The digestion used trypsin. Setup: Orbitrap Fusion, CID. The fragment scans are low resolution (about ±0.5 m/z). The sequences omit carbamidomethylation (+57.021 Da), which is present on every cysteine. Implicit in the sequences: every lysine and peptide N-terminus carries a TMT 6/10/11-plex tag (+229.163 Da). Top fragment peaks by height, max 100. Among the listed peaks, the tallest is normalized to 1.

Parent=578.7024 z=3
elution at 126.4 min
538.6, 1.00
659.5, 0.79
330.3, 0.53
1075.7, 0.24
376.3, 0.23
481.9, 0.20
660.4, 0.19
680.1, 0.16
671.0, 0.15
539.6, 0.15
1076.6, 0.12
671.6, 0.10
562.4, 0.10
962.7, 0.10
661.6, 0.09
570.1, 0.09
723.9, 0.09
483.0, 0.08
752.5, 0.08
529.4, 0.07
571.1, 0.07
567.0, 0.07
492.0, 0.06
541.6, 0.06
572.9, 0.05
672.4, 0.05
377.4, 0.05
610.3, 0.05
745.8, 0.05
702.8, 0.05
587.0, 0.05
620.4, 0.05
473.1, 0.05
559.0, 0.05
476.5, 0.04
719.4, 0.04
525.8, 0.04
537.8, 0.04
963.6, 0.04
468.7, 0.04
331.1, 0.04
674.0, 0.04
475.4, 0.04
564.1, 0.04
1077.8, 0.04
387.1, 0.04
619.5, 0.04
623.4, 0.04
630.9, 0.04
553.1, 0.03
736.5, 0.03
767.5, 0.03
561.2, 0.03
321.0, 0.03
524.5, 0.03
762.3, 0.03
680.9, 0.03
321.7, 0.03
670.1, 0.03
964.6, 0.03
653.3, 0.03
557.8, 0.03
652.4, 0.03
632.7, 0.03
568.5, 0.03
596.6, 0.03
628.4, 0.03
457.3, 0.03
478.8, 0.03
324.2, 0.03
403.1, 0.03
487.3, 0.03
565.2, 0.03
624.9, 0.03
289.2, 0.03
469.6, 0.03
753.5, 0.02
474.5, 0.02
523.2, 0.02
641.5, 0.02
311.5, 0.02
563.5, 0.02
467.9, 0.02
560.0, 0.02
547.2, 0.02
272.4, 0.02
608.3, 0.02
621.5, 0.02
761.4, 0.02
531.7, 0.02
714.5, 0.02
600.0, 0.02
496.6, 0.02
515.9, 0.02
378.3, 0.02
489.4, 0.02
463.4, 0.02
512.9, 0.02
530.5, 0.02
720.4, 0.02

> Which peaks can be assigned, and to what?
330.3 y4^2
376.3 y1
377.4 y1 13C
457.3 b2
475.4 y2
481.9 b7^2
538.6 b8^2
562.4 y3
563.5 y3 13C
641.5 y4-18
659.5 y4
660.4 y4 13C
671.0 b11-18^2
680.1 b11^2
752.5 b5
753.5 b5 13C
962.7 b7
963.6 b7 13C
1075.7 b8
1076.6 b8 13C

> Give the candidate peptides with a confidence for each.
  VQPPTPLLPSVK (almost certain)

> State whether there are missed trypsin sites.
No site was missed.